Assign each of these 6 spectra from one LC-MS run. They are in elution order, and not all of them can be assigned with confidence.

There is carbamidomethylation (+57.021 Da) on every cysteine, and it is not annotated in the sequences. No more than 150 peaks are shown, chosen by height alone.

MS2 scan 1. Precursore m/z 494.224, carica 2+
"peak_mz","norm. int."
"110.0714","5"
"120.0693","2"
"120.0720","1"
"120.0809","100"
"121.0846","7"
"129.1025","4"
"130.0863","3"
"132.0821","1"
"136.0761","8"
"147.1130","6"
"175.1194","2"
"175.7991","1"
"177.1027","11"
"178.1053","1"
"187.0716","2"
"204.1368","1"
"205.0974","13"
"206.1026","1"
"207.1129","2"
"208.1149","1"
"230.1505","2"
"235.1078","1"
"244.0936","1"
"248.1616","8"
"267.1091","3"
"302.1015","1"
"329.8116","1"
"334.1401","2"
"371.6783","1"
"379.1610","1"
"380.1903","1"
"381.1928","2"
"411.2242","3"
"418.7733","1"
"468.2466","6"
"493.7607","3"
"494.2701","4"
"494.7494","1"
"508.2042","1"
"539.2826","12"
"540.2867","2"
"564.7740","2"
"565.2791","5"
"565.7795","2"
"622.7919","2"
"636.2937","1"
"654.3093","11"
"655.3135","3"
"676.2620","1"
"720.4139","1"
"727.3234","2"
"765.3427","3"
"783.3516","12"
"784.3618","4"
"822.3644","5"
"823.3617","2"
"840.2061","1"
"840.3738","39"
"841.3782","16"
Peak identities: 147.1130 is y1, 248.1616 is y2, 411.2242 is y3, 468.2466 is y4, 539.2826 is y5, 654.3093 is y6, 783.3516 is y7, 840.3738 is y8, 205.0974 is b2, 334.1401 is b3, 129.1025 is y1-H2O, 130.0863 is y1-NH3, 230.1505 is y2-H2O, 636.2937 is y6-H2O, 765.3427 is y7-H2O, 822.3644 is y8-H2O, 177.1027 is a2, 187.0716 is int(GE), 244.0936 is int(DAG), 120.0809 is imm. F, 136.0761 is imm. Y, 121.0846 is imm. F isotope, 178.1053 is a2 isotope, 206.1026 is b2 isotope, 540.2867 is y5 isotope, 655.3135 is y6 isotope, 784.3618 is y7 isotope, 823.3617 is y8-H2O isotope, 841.3782 is y8 isotope
Best candidate: FGEDAGYTK [99%]
Modified residues: none | Elemental formula: C44H62N10O16 | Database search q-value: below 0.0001 | Protein's organism: Homo sapiens

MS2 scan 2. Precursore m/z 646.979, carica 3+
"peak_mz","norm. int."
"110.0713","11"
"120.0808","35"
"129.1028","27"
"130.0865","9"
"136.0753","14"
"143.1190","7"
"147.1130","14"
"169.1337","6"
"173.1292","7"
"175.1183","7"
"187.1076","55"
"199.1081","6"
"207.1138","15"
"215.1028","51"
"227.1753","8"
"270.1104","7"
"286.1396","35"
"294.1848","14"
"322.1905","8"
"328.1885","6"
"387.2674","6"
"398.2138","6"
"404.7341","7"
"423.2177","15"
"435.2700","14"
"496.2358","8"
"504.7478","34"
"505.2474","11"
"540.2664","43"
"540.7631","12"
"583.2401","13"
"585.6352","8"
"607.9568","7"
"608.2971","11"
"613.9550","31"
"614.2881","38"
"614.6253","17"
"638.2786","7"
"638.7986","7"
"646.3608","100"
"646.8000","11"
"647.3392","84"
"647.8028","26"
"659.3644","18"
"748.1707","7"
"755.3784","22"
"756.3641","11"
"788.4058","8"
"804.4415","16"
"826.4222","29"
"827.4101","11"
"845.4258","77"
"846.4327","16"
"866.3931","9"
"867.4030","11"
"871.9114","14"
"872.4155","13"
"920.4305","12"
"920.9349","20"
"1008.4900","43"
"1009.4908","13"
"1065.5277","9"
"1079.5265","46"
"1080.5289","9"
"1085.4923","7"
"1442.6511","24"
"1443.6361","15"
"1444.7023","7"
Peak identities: 147.1130 is y1, 294.1848 is y2, 423.2177 is y3, 608.2971 is y5, 755.3784 is y6, 826.4222 is y7, 1442.6511 is y12, 871.9114 is y15++, 920.4305 is y16++, 613.9550 is y16+++, 129.1028 is y1-H2O, 130.0865 is y1-NH3, 1085.4923 is y9-NH3, 169.1337 is a2, 270.1104 is int(PDG), 120.0808 is imm. F, 614.2881 is y16+++ isotope, 614.6253 is y16+++ 2nd isotope, 872.4155 is y15++ isotope, 920.9349 is y16++ isotope
Best candidate: VPDGKPENEFAFNAEFK [98%]
Modified residues: none | Elemental formula: C89H127N21O28 | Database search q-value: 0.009 | Protein's organism: Homo sapiens

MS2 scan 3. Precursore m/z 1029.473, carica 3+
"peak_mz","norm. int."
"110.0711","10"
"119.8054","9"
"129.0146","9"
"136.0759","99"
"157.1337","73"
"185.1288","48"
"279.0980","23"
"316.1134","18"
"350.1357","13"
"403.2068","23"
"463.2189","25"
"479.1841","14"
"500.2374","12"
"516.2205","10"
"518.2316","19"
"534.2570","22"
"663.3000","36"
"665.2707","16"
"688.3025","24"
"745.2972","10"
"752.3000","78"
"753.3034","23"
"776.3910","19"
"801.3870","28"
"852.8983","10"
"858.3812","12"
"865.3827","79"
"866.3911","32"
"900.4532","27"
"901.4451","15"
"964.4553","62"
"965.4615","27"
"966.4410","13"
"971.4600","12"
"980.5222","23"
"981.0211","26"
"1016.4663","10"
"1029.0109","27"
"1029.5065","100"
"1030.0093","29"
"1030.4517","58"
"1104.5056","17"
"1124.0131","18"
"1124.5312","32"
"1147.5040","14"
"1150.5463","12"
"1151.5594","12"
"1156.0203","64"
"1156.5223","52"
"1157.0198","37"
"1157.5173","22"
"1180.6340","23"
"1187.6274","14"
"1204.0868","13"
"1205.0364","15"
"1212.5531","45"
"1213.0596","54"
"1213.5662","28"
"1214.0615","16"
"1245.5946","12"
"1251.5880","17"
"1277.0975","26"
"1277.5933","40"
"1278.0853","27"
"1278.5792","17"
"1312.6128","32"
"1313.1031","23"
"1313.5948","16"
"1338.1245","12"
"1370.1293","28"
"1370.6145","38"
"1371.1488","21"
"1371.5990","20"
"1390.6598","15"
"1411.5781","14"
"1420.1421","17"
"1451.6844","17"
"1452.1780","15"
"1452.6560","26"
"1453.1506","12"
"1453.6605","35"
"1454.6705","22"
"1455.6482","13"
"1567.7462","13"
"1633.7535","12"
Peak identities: 403.2068 is y3, 518.2316 is y4, 665.2707 is y5, 752.3000 is y6, 865.3827 is y7, 964.4553 is y8, 1150.5463 is y10, 1251.5880 is y11, 1453.6605 is y13, 1633.7535 is b14, 688.3025 is y6-CH4SO, 801.3870 is y7-CH4SO, 900.4532 is y8-CH4SO, 316.1134 is int(DAE), 350.1357 is int(YDA), 463.2189 is int(LYDA), 110.0711 is imm. H, 136.0759 is imm. Y, 753.3034 is y6 isotope, 866.3911 is y7 isotope, 965.4615 is y8 isotope, 1151.5594 is y10 isotope, 1454.6705 is y13 isotope
Best candidate: TLYDAELSQM(ox)QSHISDTSVVLSM(ox)DNNR [90%]
Modified residues: oxidation on M10 and oxidation on M23 | Elemental formula: C126H204N36O50S2 | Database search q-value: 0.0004 | Protein's organism: Homo sapiens

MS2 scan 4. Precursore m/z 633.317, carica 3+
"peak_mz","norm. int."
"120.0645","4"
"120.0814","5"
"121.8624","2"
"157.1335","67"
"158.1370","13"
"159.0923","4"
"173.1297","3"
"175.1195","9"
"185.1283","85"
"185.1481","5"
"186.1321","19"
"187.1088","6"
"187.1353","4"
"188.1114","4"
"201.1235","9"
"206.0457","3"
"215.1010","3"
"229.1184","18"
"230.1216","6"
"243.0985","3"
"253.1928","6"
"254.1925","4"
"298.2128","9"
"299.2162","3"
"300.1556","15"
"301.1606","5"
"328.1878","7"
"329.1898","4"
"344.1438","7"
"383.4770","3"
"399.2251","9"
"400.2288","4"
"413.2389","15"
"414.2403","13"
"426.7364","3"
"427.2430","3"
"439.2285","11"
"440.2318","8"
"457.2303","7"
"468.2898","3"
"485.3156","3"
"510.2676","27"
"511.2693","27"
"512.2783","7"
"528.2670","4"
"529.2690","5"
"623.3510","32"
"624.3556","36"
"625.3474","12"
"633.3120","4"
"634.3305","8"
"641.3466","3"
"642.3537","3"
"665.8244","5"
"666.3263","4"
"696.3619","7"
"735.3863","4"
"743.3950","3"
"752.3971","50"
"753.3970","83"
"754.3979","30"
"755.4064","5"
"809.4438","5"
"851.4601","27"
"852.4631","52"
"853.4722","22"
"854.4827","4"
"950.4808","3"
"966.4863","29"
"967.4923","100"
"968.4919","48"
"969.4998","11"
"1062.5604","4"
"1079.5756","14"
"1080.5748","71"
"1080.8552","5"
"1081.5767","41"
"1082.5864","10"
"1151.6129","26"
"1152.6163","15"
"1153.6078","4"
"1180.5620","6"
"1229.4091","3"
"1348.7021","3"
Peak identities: nothing assigned
Best candidate: no reliable match
A peptide near this m/z would explain some peaks: LALDVEIATYR/2 at m/z 632.35, with 175.1195 is y1, 185.1283 is b2, 298.2128 is b3, 413.2389 is b4, 439.2285 is y3, 510.2676 is y4, 623.3510 is y5, 641.3466 is b6, 752.3971 is y6, 851.4601 is y7, 966.4863 is y8, 1079.5756 is y9

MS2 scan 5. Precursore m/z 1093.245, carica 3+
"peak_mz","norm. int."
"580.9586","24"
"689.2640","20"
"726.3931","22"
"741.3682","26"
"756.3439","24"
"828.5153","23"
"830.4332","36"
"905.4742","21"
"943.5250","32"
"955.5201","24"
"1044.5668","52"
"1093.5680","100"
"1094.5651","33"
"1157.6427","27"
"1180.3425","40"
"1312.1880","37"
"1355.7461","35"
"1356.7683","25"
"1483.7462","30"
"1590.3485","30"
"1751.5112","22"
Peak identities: 830.4332 is y7, 943.5250 is y8, 1044.5668 is y9, 1157.6427 is y10, 1355.7461 is y12, 756.3439 is b7, 726.3931 is y13-H2O++
Best candidate: VPDESEVVVERDIILDNPTLTLEVLNEAR [60%]

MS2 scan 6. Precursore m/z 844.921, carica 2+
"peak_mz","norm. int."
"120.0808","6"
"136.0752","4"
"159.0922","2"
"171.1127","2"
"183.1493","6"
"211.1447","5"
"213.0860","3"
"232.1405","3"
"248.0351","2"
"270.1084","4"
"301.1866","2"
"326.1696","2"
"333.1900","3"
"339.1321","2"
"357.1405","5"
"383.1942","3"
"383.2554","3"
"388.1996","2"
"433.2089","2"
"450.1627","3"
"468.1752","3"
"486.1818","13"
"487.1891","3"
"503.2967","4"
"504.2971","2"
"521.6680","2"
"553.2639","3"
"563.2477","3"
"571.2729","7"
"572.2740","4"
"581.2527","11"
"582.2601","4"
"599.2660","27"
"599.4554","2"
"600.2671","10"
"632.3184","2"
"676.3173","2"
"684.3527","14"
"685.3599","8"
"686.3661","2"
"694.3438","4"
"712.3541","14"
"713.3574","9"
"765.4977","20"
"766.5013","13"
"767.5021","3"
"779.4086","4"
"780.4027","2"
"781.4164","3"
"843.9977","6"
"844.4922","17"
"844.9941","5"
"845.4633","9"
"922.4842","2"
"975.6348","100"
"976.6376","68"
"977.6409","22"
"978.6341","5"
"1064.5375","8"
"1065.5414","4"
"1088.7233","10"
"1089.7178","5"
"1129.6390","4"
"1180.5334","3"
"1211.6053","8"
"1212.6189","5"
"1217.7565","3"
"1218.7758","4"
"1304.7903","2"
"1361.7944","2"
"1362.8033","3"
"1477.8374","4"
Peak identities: 333.1900 is y2, 503.2967 is y4, 779.4086 is y6, 1064.5375 is y9, 1211.6053 is y10, 171.1127 is b2, 120.0808 is imm. F, 136.0752 is imm. Y, 159.0922 is imm. W, 504.2971 is y4 isotope, 1065.5414 is y9 isotope, 1212.6189 is y10 isotope
Best candidate: LGSGYFGEVFEGLWK [90%]
Modified residues: none | Elemental formula: C82H113N17O22 | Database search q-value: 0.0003 | Protein's organism: Homo sapiens

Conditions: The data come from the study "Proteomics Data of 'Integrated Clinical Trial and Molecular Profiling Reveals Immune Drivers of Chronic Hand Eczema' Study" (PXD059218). Derived from Homo sapiens. Conditions of this sample: material: skin. Digestion was done with trypsin. MS/MS on Orbitrap Exploris 480, fragmentation by HCD.